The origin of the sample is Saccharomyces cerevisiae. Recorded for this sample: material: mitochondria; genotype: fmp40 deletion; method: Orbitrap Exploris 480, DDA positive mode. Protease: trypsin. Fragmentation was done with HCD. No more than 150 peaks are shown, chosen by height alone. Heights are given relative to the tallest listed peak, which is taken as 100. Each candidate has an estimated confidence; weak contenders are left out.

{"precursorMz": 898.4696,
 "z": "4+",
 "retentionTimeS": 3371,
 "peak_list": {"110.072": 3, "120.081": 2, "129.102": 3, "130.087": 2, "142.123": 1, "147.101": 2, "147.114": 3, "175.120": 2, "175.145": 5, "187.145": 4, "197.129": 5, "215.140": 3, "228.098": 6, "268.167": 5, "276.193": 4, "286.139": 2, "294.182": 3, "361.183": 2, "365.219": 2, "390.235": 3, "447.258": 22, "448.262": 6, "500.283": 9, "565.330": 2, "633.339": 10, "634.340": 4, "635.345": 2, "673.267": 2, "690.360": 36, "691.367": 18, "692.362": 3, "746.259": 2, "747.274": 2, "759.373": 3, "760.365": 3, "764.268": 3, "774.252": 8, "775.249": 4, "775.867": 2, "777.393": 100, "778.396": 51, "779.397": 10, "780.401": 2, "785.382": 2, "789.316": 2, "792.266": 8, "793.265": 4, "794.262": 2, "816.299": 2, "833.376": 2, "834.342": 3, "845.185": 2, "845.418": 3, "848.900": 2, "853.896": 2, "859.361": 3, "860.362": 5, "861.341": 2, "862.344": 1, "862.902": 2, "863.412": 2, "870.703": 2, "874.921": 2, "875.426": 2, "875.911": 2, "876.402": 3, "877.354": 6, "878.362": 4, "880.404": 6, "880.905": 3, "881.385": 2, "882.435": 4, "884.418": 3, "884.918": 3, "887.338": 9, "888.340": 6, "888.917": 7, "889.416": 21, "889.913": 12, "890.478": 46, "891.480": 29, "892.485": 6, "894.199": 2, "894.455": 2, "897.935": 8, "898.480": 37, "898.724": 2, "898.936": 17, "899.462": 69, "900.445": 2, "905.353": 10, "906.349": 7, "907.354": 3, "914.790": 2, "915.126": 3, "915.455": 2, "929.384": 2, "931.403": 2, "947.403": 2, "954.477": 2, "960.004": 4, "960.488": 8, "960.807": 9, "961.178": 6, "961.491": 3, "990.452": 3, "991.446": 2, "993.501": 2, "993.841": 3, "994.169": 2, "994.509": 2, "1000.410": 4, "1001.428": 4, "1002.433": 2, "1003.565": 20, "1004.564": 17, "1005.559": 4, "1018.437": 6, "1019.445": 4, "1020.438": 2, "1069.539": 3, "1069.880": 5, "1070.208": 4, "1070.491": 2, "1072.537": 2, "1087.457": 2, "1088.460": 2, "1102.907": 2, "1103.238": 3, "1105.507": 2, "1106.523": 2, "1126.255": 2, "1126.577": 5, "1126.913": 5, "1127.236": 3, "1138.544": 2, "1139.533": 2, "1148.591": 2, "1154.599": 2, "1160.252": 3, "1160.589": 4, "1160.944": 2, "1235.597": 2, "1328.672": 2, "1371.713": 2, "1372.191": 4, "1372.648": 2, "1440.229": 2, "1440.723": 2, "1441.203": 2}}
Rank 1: LTAVDLVHSQTGAEHLHIDRDDKNNVFSIAFK (prob. 0.90)
Formula: C158H248N46O50 | Theoretical neutral mass: 3589.8277 Da | Precursor error: +6.0 ppm | Source protein: Presequence protease, mitochondrial (CYM1, P32898) | Location: 42-73 | Neutral mass: 3589.849 Da | Residues the ladder does not order: L1-T2, A3-V4, D5-L6, V7-H8, S9-L16, H17-V26, S28-I29
Matched peaks: 147.114 (y1+), 294.182 (y2+), 365.219 (y3+), 565.330 (y5+), 960.004 (y16++), 914.790 (y24+++), 993.501 (y26+++), 1069.539 (y28+++), 1126.255 (y30+++), 215.140 (b2+), 1440.229 (b26++), 960.488 (b26+++), 129.102 (y1-H2O+), 130.087 (y1-NH3+), 633.339 (y11-NH3++), 690.360 (y12-H2O++), 197.129 (b2-H2O+), 268.167 (b3-H2O+), 1148.591 (b11-NH3+), 187.145 (a2+), 894.199 (prec-NH3++++), 286.139 (internal AVD), 447.258 (internal VFSI), 110.072 (immonium H), 120.081 (immonium F), 448.262 (internal VFSI isotope), 894.455 (prec-NH3++++ isotope), 915.126 (y24+++ isotope), 915.455 (y24+++ 2nd isotope), 993.841 (y26+++ isotope), 994.169 (y26+++ 2nd isotope), 994.509 (y26+++ 3rd isotope), 1069.880 (y28+++ isotope), 1070.208 (y28+++ 2nd isotope), 1440.723 (b26++ isotope)